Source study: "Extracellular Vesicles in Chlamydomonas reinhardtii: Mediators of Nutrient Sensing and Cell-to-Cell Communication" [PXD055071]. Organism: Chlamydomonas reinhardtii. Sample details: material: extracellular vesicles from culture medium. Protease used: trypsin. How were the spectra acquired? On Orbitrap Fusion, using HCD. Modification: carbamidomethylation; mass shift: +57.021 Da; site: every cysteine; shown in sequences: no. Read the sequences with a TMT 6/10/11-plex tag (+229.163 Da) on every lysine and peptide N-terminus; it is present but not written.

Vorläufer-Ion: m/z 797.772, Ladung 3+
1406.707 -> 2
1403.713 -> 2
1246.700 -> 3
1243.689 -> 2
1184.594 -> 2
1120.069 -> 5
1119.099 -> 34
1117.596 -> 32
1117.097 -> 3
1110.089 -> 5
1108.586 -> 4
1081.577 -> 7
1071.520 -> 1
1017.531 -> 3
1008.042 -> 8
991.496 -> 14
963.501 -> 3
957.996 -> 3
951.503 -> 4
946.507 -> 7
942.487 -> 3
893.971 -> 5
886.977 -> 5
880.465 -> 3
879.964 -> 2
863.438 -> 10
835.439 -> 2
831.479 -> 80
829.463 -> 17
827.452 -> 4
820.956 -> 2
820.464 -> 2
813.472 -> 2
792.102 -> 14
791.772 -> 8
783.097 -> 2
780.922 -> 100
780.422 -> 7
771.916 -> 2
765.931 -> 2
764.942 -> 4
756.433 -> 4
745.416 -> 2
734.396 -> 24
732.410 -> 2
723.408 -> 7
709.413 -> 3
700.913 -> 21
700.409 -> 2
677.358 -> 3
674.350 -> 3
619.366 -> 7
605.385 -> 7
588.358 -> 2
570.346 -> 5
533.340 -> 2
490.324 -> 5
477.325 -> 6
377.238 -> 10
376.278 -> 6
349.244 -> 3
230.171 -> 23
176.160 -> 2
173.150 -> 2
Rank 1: FLEDEQPKDPEQTK
Confidence: very high
Other contenders: none found
Modified residues: only the fixed ones
Monoisotopic mass: 2390.2938 Da
Intensity explained: 75%
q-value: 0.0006
Protein: Uncharacterized protein (CHLRE_06g278195v5, A8J906)
Residues: 82-95
Observed mass: 2390.294 Da
Order not fixed by the main ion series: P7-K8, P10-E11
Ion assignments: 376.278 = y1; 477.325 = y2; 605.385 = y3; 831.479 = y5; 946.507 = y6; 700.913 = y8²⁺; 764.942 = y9²⁺; 829.463 = y10²⁺; 886.977 = y11²⁺; 951.503 = y12²⁺; 1008.042 = y13²⁺; 377.238 = b1; 490.324 = b2; 619.366 = b3; 734.396 = b4; 863.438 = b5; 991.496 = b6; 723.408 = b8²⁺; 780.922 = b9²⁺; 893.971 = b11²⁺; 957.996 = b12²⁺; 588.358 = y3-NH3; 813.472 = y5-H2O; 756.433 = y9-NH3²⁺; 820.464 = y10-H2O²⁺; 820.956 = y10-NH3²⁺; 942.487 = y12-H2O²⁺; 1071.520 = b7-NH3; 771.916 = b9-H2O²⁺; 349.244 = a1; 835.439 = a5; 963.501 = a6; 791.772 = parent-H2O³⁺; 792.102 = parent-NH3³⁺; 570.346 = int PKD; 230.171 = whole tag